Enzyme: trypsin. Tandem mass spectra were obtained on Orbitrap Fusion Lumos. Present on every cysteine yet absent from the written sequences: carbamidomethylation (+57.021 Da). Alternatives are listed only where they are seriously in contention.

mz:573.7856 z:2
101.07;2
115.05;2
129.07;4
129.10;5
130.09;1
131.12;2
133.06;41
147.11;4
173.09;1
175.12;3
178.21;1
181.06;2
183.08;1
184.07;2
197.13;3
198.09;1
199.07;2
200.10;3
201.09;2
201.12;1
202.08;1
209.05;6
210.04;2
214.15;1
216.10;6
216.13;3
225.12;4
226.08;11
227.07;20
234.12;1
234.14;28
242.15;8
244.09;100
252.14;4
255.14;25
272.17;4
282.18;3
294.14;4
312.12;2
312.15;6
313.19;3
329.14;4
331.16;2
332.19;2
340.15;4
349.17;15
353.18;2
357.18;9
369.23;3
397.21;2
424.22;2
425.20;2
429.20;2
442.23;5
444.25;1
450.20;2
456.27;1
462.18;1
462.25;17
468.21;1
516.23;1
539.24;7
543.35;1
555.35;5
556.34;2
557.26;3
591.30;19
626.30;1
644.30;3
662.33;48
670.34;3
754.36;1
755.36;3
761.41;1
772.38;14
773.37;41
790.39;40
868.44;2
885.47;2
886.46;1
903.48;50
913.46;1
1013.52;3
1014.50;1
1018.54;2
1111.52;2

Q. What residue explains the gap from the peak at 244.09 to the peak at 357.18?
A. The peaks are 113.09 apart, matching leucine or isoleucine (L/I) with residue mass 113.08.

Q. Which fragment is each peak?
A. imm(Q) at 101.07, y1-18 at 129.10, y1-17 at 130.09, y1 at 147.11, AE-28 internal at 173.09, AE-18 internal at 183.08, QA internal at 200.10, AE internal at 201.09, QI-28 internal at 214.15, a2 at 216.10, y2-18 at 216.13, b2-18 at 226.08, b2-17 at 227.07, y2 at 234.14, QI internal at 242.15, b2 at 244.09, IQA internal at 313.19, QAE internal at 329.14, y3-18 at 331.16, b3-17 at 340.15, y3 at 349.17, b3 at 357.18, AELD internal at 429.20, IQAE internal at 442.23, y4-18 at 444.25, y4 at 462.25, b4-17 at 468.21, b5-17 at 539.24, y5 at 591.30, y6 at 662.33, y7-18 at 772.38, y7-17 at 773.37, y7 at 790.39, y8-18 at 885.47, y8-17 at 886.46, y8 at 903.48, y9-18 at 1013.52

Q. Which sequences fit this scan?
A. DQIQAELDSK (99%)

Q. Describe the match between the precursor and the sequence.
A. Taking 573.7855 as the calculated m/z, the error equals +0.2 ppm.

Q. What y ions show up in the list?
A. y1, y2, y3, y4, y5, y6, y7 and y8.

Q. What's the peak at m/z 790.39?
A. Assignment for m/z 790.39: y7, i.e. the last 7 residues (QAELDSK), charge 1+.

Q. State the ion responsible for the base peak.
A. Ion: b2. m/z: 244.09. Corresponds to the first 2 residues (DQ), charge 1+.